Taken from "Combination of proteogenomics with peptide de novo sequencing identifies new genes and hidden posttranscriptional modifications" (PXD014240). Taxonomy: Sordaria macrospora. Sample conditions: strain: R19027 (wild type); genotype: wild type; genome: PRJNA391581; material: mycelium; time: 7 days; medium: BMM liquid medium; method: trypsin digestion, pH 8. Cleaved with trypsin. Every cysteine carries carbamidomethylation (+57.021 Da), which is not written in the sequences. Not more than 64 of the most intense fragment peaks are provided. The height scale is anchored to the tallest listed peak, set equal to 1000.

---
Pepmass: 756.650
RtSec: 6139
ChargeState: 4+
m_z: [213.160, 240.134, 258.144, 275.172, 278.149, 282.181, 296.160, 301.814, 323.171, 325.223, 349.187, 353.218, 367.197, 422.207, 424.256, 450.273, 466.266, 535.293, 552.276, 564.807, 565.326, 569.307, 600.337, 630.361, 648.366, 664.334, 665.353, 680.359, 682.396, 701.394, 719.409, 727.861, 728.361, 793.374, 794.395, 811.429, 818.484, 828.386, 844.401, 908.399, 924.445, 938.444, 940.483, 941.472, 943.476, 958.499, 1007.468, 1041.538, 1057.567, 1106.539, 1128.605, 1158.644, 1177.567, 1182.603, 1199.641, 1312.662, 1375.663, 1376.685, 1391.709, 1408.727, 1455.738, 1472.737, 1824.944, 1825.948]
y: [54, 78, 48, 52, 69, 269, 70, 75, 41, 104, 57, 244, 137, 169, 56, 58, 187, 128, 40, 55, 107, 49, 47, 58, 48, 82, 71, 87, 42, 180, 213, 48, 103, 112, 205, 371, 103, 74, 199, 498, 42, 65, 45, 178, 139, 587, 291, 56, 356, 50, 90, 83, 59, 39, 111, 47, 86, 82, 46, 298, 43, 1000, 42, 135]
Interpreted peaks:
275.172: y2
422.207: y3
535.293: y4
664.334: y5
793.374: y6
908.399: y7
1007.468: y8
1106.539: y9
1177.567: y10
1375.663: y12
1472.737: y13
1824.944: y17
1455.738: y28(2+)
213.160: b2
569.307: b6
682.396: b7
811.429: b8
958.499: b9
1057.567: b10
1128.605: b11
1199.641: b12
258.144: y2-17
600.337: y5-64
844.401: y7-64
943.476: y8-64
1408.727: y13-64
727.861: y13-18(2+)
728.361: y13-17(2+)
367.197: b4-17
552.276: b6-17
665.353: b7-17
794.395: b8-17
940.483: b9-18
941.472: b9-17
1182.603: b12-17
240.134: AAP internal
278.149: PPT-18 internal
282.181: PAL internal
296.160: PPT internal
353.218: APAL internal
450.273: PALAP internal
466.266: PPTAV internal
Candidate sequences:
* LVGNNALEFVAAPALAPPTAVVDEELM(ox)QK [very strong]
Mods: oxidation on M27; Formula: C135H219N33O43S; Calculated mass: 3022.5685 Da; Intensity explained: 79%; Bond coverage: 20 of 28; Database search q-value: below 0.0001; Stretches of unproven order: G3-A6, P13-A16, P18-T19, Q28-K29